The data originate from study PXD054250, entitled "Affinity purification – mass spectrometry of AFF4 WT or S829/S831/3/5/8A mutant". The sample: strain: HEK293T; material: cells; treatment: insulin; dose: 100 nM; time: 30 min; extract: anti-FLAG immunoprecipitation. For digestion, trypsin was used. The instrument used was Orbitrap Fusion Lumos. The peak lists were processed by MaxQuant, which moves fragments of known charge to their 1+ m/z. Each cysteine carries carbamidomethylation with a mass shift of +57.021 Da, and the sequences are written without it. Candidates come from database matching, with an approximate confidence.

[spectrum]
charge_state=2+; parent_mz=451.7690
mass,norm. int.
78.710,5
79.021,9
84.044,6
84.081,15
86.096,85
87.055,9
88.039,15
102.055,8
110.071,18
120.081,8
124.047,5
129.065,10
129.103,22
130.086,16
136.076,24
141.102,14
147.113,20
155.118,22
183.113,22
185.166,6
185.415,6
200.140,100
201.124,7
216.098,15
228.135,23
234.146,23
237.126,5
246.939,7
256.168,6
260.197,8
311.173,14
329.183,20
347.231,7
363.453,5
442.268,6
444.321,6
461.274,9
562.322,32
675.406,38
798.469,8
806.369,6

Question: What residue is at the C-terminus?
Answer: K (lysine).

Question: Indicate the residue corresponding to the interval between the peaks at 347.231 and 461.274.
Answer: Subtraction gives 114.043, which matches the residue mass of asparagine (N) (114.043).

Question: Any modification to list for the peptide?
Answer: Negative.

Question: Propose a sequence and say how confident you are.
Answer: NIITNLSK
Certainty: firm, 99%

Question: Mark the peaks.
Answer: 84.081 imm K-NH3 | 86.096 imm L/I | 87.055 a1 | 129.103 y1-H2O | 130.086 y1-NH3 | 147.113 y1 | 183.113 int LS-H2O | 200.140 a2 | 201.124 int LS | 216.098 int TN | 228.135 b2 | 234.146 y2 | 311.173 int ITN-H2O | 329.183 int ITN | 347.231 y3 | 442.268 b4 | 461.274 y4 | 562.322 y5 | 675.406 y6